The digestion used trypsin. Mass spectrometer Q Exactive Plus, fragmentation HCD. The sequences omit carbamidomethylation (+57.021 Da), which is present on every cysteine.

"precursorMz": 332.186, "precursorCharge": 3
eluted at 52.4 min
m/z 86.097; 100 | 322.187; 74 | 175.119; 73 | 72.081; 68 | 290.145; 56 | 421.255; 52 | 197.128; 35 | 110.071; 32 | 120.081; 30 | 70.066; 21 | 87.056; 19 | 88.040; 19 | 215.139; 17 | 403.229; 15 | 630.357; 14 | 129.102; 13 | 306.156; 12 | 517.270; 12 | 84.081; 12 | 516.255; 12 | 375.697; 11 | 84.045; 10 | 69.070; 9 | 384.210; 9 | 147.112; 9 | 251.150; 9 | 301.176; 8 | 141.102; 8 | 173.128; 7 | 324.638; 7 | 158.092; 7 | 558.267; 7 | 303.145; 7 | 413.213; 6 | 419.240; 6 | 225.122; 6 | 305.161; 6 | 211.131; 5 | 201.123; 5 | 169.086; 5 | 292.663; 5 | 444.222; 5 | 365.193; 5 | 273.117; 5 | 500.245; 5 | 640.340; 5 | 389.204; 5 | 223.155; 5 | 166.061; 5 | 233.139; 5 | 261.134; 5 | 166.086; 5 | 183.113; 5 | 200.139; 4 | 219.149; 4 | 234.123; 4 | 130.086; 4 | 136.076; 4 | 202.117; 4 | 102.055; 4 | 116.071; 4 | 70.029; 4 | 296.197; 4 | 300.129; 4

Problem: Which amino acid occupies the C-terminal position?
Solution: Arginine [R].

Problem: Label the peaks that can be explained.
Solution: {"y1 +R": 175.119, "y2 +D": 290.145, "y3 +L": 403.229, "y3++": 202.117, "y4 +N": 517.270, "y5 +L": 630.357, "y6++ +H": 384.210, "b3 +NIH": 365.193, "y1-NH3": 158.092, "y2-NH3": 273.117, "y4-NH3": 500.245, "y6-NH3++": 375.697, "a1": 87.056, "a2": 200.139, "immonium L/I": 86.097, "immonium D": 88.040, "immonium H": 110.071}

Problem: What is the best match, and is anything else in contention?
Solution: NIHLNLDR (confident)

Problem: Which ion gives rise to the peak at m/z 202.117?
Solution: The peak at m/z 202.117 is assigned to y3++, which represents the last 3 residues (LDR), charge 2+.

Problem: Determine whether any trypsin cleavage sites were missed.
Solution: No missed cleavages.

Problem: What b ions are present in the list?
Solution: b3.

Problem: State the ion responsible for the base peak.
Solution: The peak at m/z 86.097 is assigned to immonium L/I, which represents the immonium ion of leucine or isoleucine.